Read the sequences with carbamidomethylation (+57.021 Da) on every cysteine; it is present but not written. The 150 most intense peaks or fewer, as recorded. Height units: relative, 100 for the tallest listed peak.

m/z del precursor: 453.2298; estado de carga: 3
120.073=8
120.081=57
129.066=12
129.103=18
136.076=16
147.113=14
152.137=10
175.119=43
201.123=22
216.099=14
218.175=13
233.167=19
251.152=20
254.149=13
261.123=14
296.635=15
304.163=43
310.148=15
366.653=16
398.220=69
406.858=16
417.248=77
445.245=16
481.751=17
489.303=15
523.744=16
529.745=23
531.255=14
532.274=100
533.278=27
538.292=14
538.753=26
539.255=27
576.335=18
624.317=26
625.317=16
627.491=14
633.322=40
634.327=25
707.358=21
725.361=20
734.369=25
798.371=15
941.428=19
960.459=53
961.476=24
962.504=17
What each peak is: 532.274 [y4], 417.248 [y3], 398.220 [b3], 120.081 [immonium F], 960.459 [y8], 175.119 [y1], 304.163 [y2], 633.322 [y5], 533.278 [y4 isotope], 624.317 [b5], 634.327 [y5 isotope], 734.369 [y6], 707.358 [b6-18], 725.361 [b6], 251.152 [internal LH], 233.167 [a2], 941.428 [b8], 625.317 [b5 isotope]
Interpretation: FLHPETTDLER
Match probability: 0.99
Formula: C60H92N16O20; Mass error: +0.1 ppm; Bond coverage: 7 of 10; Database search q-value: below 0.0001; Source protein: aconitate hydratase (acoA3, A0A0D8FRU2); Protein positions: 46-56; Cleavage: one end was not made by the enzyme

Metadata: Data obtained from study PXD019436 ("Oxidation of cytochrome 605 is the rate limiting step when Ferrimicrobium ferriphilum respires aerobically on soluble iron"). Species sampled: Ferrimicrobium acidiphilum DSM 19497. Recorded for this sample: strain: DSM 19497; material: cells. Digest: trypsin. Instrument = Orbitrap Fusion; fragmentation = HCD.